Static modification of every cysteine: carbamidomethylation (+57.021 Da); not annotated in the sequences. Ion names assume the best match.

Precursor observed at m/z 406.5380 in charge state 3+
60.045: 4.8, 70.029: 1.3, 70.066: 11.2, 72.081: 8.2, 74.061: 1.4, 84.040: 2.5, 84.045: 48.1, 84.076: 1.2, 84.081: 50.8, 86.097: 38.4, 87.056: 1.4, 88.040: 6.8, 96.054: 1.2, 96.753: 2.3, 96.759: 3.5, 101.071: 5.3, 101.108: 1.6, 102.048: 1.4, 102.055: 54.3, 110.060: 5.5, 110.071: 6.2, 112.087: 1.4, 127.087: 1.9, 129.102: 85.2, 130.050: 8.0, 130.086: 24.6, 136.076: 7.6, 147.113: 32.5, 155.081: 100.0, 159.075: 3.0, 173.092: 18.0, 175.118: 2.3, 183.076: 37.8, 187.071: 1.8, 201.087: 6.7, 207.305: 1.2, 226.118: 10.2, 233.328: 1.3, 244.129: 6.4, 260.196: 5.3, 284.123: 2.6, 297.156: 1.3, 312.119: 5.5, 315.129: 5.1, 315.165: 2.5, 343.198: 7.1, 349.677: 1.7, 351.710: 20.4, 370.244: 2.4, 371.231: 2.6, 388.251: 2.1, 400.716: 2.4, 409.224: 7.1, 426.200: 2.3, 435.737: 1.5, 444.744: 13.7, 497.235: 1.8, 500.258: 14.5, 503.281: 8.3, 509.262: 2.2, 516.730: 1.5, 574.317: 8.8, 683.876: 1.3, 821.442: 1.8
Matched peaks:
mz,ion
74.061,y1++
84.045,imm. E-H2O
84.081,imm. K-NH3
86.097,imm. L/I
88.040,imm. D
101.071,imm. Q
101.108,imm. K
102.055,a1+
129.102,y1-H2O+
130.086,y1-NH3+
147.113,y1+
159.075,internal AD-CO
173.092,a2+
183.076,b2-H2O+
187.071,internal AD
201.087,b2+
244.129,internal DK
260.196,y2+
312.119,b3-H2O+
315.129,internal ADQ
315.165,internal ADK
343.198,y6-NH3++
351.710,y6++
370.244,y3-H2O+
371.231,y3-NH3+
388.251,y3+
409.224,y7++
435.737,y8-H2O++
444.744,y8++
500.258,y9-H2O++
503.281,y4+
509.262,y9++
574.317,y5+
Hits: {"EAEADKADQLK": "firm"}
Modified residues: none
Molecular formula: C50H84N14O21
Theoretical neutral mass: 1216.5935 Da
Mass error: -1.1 ppm
Share of listed intensity explained: 73%
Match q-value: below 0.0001
Source protein: Large ribosomal subunit protein uL13 (TRIADDRAFT_36021, B3RYA7)
Measured neutral mass: 1216.592 Da

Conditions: The sample was sourced from Trichoplax sp. H2. The proteins were cleaved with trypsin. MS2 spectra: HCD, acquired on Q Exactive.